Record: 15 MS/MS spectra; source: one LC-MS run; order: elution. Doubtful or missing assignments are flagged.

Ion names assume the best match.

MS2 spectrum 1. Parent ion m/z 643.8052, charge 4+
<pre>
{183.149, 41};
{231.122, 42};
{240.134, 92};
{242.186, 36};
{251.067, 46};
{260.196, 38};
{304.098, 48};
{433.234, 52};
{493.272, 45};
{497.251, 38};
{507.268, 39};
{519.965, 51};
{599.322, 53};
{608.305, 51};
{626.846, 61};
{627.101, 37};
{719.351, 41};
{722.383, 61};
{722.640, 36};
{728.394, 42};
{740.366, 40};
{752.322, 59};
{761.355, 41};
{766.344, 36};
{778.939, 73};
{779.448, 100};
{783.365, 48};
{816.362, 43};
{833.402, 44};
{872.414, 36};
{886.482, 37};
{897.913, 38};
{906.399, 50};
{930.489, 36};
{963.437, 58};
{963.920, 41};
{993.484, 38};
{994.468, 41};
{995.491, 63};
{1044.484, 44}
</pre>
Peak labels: b2-H2O at 240.134; y4 at 493.272; y5 at 608.305; y13-NH3++ at 752.322; y14-NH3++ at 816.362; y7-H2O at 833.402; y15++ at 906.399; y16++ at 963.437; y9 at 995.491
Potential peptides: {"EKQFLNYQQEHMGSKDDFQAK with an M+1 precursor": 0.75}

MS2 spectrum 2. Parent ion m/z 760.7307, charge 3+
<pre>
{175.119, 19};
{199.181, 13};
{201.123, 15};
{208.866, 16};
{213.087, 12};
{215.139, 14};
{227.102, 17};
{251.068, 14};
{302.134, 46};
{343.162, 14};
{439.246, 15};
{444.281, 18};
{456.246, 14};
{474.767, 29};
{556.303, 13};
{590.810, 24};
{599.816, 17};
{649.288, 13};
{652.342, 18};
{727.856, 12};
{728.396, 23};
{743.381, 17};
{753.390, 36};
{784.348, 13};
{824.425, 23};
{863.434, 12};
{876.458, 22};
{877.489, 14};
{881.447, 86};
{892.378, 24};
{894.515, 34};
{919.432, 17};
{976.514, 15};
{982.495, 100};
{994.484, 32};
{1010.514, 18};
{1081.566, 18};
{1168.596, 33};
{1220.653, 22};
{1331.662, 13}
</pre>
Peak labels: y1 at 175.119; int(VT) at 201.123; b4 at 343.162; b9++ at 439.246; b5 at 456.246; b10++ at 474.767; b11++ at 556.303; b12-H2O++ at 590.810; b12++ at 599.816; y5 at 652.342; y6 at 753.390; y7 at 824.425; y8-H2O at 863.434; b9 at 877.489; y8 at 881.447; y9 at 982.495; y10 at 1081.566; y11 at 1168.596; y12 at 1331.662
Potential peptides: {"GDLGLVKGHAYSVTGATTVNYR with an M+1 precursor": 0.99}

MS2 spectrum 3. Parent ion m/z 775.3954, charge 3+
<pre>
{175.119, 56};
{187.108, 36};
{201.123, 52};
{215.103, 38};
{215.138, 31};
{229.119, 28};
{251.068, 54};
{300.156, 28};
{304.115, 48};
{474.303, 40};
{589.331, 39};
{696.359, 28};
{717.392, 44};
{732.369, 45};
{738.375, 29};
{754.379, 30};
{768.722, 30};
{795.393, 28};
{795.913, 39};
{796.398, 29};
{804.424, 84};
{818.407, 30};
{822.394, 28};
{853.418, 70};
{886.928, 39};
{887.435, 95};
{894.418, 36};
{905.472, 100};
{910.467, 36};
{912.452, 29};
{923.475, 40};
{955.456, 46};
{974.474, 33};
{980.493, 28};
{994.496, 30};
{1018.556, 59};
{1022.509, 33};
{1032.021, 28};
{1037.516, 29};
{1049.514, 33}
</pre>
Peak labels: y1 at 175.119; y4 at 474.303; y5 at 589.331; y6 at 717.392; p-H2O+++ at 768.722; y7 at 804.424; y8 at 905.472; y9 at 1018.556; b19-NH3++ at 1022.509
Potential peptides: {"GAMTTEQIKNTELTSQDIVSR with an M+2 precursor": 0.90}

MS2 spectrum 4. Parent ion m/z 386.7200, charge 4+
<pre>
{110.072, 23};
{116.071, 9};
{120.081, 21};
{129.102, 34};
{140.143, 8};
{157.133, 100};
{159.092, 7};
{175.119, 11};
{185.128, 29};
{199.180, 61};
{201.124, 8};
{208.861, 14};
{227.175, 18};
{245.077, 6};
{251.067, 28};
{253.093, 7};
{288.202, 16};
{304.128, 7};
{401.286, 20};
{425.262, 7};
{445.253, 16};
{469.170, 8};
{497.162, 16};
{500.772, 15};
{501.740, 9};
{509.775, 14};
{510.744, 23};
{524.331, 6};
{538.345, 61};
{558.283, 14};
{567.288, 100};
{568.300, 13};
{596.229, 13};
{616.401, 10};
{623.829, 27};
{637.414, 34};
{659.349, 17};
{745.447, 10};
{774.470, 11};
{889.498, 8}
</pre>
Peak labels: imm(H) at 110.072; int(LA-CO) at 157.133; int(LA) at 185.128; a2 at 199.180; b2 at 227.175; int(DE) at 245.077; int(DH) at 253.093; y2 at 288.202; y3 at 401.286; y7++ at 445.253; int(DEDH) at 497.162; y8-H2O++ at 500.772; y8++ at 509.775; y4 at 538.345; y9-H2O++ at 558.283; y9++ at 567.288; y10++ at 623.829; y5 at 637.414; y11++ at 659.349; y6 at 774.470; y7 at 889.498
Potential peptides: {"LLAIDEDHVHLRL": 0.99}

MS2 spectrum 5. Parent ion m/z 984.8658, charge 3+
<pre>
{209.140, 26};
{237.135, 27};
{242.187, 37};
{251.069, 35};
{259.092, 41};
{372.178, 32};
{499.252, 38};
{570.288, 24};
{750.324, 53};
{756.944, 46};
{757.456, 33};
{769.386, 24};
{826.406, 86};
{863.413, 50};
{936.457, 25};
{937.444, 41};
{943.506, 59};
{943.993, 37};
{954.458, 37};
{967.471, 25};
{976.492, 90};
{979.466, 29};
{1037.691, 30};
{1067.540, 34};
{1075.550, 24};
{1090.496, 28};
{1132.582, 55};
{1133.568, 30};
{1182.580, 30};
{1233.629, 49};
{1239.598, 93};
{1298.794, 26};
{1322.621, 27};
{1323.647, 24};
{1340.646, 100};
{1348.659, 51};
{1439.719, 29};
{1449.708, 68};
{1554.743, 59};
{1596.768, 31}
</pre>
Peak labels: b2 at 242.187; y4 at 499.252; y5 at 570.288; b15++ at 756.944; y7 at 769.386; y8 at 826.406; y9-H2O at 936.457; y9-NH3 at 937.444; y9 at 954.458; y10 at 1067.540; y11 at 1182.580; y12 at 1239.598; b13 at 1298.794; y13 at 1340.646; y14 at 1439.719; y15 at 1554.743
Potential peptides: {"LKIKVGSPTIGGFVDVTGDLQGAQAHTEL with an M+1 precursor": 0.99}

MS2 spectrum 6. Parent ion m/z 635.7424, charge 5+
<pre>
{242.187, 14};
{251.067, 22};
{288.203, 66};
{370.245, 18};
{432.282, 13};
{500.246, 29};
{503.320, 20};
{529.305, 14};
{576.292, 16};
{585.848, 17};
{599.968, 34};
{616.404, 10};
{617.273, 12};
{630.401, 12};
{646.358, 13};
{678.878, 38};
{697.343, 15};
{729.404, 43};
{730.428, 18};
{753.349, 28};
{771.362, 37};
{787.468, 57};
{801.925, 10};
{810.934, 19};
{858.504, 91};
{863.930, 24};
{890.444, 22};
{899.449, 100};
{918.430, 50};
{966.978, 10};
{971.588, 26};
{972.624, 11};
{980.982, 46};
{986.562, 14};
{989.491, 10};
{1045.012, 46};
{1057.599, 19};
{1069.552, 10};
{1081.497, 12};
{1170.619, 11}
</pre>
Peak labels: b2 at 242.187; b3 at 370.245; y4 at 432.282; y5 at 503.320; b15+++ at 576.292; b16+++ at 599.968; y6 at 616.404; y8 at 787.468; y9 at 858.504; b15++ at 863.930; b16-H2O++ at 890.444; b16++ at 899.449; y10 at 971.588; b17++ at 980.982; b18++ at 1045.012
Potential peptides: {"LKQPWKSEFTDHASAAYQILAGNLATAIK with an M+2 precursor": 0.90}

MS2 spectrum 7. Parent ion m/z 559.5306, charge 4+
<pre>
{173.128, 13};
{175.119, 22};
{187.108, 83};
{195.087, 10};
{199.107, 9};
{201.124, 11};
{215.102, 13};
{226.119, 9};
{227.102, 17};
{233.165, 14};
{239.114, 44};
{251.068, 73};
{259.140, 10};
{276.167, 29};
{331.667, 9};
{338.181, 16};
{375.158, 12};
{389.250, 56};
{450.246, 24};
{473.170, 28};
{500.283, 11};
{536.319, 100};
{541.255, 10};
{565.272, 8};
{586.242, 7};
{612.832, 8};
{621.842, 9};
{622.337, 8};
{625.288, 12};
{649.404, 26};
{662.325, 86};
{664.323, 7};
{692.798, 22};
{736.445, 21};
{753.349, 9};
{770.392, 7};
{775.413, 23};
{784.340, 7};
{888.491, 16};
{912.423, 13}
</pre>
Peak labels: int(LS-CO) at 173.128; y1 at 175.119; int(VD-CO) at 187.108; int(PE-CO) at 199.107; int(LS) at 201.124; int(VD) at 215.102; int(PE) at 227.102; b2 at 239.114; y2-NH3 at 259.140; y2 at 276.167; b3 at 338.181; y3 at 389.250; int(PEMD) at 473.170; y4 at 536.319; y5 at 649.404; b12++ at 692.798; b14-NH3++ at 784.340; b8 at 912.423
Potential peptides: {"THVDCDKLPEMDLSLFITR with an M+2 precursor": 0.90}

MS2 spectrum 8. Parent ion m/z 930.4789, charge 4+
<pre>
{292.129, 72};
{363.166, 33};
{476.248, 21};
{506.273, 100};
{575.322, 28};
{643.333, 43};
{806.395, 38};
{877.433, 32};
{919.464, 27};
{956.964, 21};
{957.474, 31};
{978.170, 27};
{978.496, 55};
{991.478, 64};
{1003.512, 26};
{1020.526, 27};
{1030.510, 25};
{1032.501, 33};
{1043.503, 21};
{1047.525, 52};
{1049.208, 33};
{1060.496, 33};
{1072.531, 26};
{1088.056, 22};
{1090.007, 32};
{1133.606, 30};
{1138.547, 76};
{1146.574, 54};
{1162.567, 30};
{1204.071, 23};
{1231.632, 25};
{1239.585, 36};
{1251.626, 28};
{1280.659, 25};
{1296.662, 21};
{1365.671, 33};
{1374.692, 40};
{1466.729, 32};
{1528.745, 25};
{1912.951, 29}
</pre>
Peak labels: int(YQ) at 292.129; int(YQA) at 363.166; y4 at 506.273; b5 at 575.322; y5 at 643.333; y6 at 806.395; y7 at 877.433; y16++ at 956.964; y16++ isotope at 957.474; y27+++ at 978.170; y27+++ isotope at 978.496; y8 at 991.478; y9 at 1138.547; y10 at 1251.626; y23++ at 1296.662; y11 at 1365.671; y27++ at 1466.729; y12 at 1528.745; y16 at 1912.951
Potential peptides: {"VLYQAPNPGSVGVIHTTAPSSLYNLFNAYHPAYR with an M+1 precursor": 0.85}

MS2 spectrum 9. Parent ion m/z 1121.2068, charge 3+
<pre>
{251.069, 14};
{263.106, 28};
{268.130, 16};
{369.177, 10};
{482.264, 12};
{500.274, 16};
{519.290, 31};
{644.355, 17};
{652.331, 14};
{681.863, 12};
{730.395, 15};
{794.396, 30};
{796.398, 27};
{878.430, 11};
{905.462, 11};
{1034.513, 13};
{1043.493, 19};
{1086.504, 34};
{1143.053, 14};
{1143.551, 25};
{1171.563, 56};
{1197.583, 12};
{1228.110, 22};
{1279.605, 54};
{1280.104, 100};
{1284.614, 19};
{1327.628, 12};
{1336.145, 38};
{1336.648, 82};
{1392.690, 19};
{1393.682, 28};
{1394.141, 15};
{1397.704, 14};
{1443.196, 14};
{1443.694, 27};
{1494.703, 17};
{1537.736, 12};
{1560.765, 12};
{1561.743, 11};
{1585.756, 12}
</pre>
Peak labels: b3-H2O at 268.130; int(PSTTL) at 500.274; y5 at 519.290; y13++ at 681.863; y15++ at 796.398; y8 at 878.430; y20++ at 1086.504; y21++ at 1143.053; y21++ isotope at 1143.551; y22++ at 1171.563; y23++ at 1228.110; y24++ at 1279.605; y24++ isotope at 1280.104; y25-NH3++ at 1327.628; y25++ at 1336.145; y25++ isotope at 1336.648; y26++ at 1392.690
Potential peptides: {"STPSTTLICLGLSYNTDNDSLRGAFPDSVSAR with an M+3 precursor": 0.90}

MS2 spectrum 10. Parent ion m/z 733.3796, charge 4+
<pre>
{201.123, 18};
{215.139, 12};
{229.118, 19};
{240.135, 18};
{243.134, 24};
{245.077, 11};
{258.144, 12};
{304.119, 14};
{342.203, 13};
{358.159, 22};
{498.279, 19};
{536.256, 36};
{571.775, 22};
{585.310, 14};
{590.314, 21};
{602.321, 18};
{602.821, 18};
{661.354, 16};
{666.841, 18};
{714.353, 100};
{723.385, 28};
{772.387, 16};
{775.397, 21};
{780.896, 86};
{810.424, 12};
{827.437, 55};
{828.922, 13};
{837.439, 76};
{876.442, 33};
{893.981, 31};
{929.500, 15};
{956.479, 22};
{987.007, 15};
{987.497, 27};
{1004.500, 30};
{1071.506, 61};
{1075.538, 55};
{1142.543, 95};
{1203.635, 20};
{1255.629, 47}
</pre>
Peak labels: int(ID-CO) at 201.123; int(EL-CO) at 215.139; int(ID) at 229.118; int(EL) at 243.134; int(ED) at 245.077; y2-H2O at 258.144; int(LID) at 342.203; int(LED) at 358.159; b4 at 498.279; b9++ at 536.256; b10++ at 571.775; b5 at 585.310; y5 at 590.314; y11++ at 602.321; y11++ isotope at 602.821; y6 at 661.354; y12++ at 666.841; b6 at 714.353; y13++ at 723.385; y14-NH3++ at 772.387; y7 at 775.397; y14++ at 780.896; b7 at 827.437; y15-NH3++ at 828.922; y15++ at 837.439; y8 at 876.442; y16++ at 893.981; y17++ at 929.500; b8 at 956.479; y18++ at 987.007; y9 at 1004.500; b9 at 1071.506; y10 at 1075.538; b10 at 1142.543; y11 at 1203.635; b11 at 1255.629
Potential peptides: {"NRLNSELEDALIDLEKAQTNASNLEK with an M+2 precursor": 0.99}

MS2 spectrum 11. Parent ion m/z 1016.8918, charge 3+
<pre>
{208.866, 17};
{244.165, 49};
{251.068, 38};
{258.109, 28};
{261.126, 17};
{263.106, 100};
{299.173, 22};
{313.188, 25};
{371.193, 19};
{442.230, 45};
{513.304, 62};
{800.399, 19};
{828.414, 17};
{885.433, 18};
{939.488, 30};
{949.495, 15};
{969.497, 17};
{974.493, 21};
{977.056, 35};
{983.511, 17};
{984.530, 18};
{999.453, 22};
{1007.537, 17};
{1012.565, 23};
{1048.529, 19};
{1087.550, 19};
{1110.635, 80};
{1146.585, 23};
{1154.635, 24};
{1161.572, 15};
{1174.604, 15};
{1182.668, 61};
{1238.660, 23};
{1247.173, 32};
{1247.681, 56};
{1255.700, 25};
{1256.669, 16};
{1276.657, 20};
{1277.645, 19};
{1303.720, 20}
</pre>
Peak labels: y2 at 244.165; int(QE) at 258.109; b3 at 313.188; int(IQE) at 371.193; b4 at 442.230; y5 at 513.304; b8 at 828.414; y17++ at 977.056; y18++ at 1012.565; y20++ at 1110.635; b12-H2O at 1174.604; y22++ at 1182.668; y11-NH3 at 1238.660; y23++ at 1247.173; y23++ isotope at 1247.681; y11 at 1255.700; y24++ at 1303.720
Potential peptides: {"AIQELEGSPVAPSRFPLPLQQYLPATPK with an M+1 precursor": 0.90}

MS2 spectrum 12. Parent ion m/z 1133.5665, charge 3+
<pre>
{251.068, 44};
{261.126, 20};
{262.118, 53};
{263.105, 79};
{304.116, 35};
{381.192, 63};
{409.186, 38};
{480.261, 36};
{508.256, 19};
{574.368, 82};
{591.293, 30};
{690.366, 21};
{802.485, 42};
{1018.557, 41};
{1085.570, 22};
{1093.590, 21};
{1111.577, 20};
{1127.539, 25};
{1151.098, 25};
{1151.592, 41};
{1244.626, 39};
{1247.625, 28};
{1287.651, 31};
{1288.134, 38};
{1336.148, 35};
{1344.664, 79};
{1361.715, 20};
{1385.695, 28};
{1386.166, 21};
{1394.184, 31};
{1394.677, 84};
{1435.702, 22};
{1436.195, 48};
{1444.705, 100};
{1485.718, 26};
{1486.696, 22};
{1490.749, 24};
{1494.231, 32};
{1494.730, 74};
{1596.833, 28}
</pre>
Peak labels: b3 at 262.118; a4 at 381.192; b4 at 409.186; a5 at 480.261; b5 at 508.256; y5 at 574.368; b6-H2O at 591.293; b7-H2O at 690.366; y7 at 802.485; y9 at 1018.557; y19++ at 1093.590; y20++ at 1151.098; y20++ isotope at 1151.592; y11 at 1247.625; y23++ at 1287.651; y24-NH3++ at 1336.148; y24++ at 1344.664; y25-NH3++ at 1385.695; y25++ at 1394.184; y25++ isotope at 1394.677; y26-H2O++ at 1435.702; y26-NH3++ at 1436.195; y26++ at 1444.705; y27-NH3++ at 1485.718; y27++ at 1494.231; y27++ isotope at 1494.730
Potential peptides: {"GFGFVTVNSADDIQRAVEELNDTDLDGRTIK with an M+3 precursor": 0.90}

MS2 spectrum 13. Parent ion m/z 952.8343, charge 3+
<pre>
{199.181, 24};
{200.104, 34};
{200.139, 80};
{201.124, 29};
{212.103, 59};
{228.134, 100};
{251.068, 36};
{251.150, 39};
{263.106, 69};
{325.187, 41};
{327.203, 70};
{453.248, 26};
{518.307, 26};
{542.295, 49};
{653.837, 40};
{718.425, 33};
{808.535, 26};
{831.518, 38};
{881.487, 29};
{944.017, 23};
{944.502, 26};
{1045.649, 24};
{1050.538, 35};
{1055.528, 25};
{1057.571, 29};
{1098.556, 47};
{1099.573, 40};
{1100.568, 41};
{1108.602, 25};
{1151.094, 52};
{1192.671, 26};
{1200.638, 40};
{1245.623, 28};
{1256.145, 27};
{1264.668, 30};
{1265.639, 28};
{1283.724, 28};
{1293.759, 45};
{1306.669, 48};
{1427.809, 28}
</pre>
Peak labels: a2 at 200.139; b2 at 228.134; b3 at 327.203; y5 at 518.307; y7 at 718.425; y8 at 831.518; y10 at 1045.649; y21++ at 1100.568; y22++ at 1151.094; y23++ at 1200.638; y24-NH3++ at 1256.145; y24++ at 1264.668; y12 at 1293.759
Potential peptides: {"NLVQVTTTDSSDNSVTFTILSLASGRK with an M+2 precursor": 0.90}

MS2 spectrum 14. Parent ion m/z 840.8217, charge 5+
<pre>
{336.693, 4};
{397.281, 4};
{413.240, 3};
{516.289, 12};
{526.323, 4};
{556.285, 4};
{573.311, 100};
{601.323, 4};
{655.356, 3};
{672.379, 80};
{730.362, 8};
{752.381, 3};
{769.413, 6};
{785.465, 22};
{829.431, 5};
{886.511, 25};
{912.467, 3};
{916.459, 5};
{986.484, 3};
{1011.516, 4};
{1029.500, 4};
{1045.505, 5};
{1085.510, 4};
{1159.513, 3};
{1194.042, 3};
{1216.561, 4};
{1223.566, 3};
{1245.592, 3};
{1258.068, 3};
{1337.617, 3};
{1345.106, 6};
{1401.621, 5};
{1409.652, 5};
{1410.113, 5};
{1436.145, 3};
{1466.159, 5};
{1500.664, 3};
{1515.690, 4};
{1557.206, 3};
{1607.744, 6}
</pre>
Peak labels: y6++ at 336.693; b4 at 397.281; int(AVLE) at 413.240; y4 at 516.289; b5 at 526.323; y5-NH3 at 556.285; y5 at 573.311; y6-NH3 at 655.356; y6 at 672.379; b7-NH3 at 752.381; b7 at 769.413; y7 at 785.465; y8 at 886.511; b19++ at 1085.510
Potential peptides: {"IAVLENELEETENRAEEAEESVKTLEEEVTLVGNNLR with an M+1 precursor": 0.80, "IAVLENELEETEN[Deamidated]RAEEAEESVKTLEEEVTLVGNNLR": 0.05}
The 1 Da shift has two readings: isotope or deamidation.

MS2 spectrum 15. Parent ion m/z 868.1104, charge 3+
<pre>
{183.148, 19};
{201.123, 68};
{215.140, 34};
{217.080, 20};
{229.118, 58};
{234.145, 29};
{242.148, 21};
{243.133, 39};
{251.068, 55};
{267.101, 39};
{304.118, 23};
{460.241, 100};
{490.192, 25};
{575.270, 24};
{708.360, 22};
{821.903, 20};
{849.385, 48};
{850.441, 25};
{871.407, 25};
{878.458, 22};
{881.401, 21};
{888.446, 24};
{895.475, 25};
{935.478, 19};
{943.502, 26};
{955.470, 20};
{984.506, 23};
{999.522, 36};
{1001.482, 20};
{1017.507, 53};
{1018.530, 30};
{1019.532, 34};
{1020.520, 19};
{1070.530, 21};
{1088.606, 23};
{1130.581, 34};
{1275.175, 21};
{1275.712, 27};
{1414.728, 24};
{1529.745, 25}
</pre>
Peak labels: y2 at 234.145; y4 at 460.241; b5 at 490.192; y5 at 575.270; y8-NH3 at 871.407; y16++ at 878.458; y8 at 888.446; y18++ at 999.522; y10 at 1130.581; y13 at 1414.728; y14 at 1529.745
Potential peptides: {"GICSEILELLDGNLIENAKDPESK with an M+2 precursor": 0.90}

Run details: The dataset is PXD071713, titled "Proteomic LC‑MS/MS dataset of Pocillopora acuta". Origin (species): Pocillopora acuta. Recorded for this sample: material: whole larvae (pool of 10); time: planula larva. Digestion protease: trypsin. Precursors were fragmented using HCD; instrument: Q Exactive HF.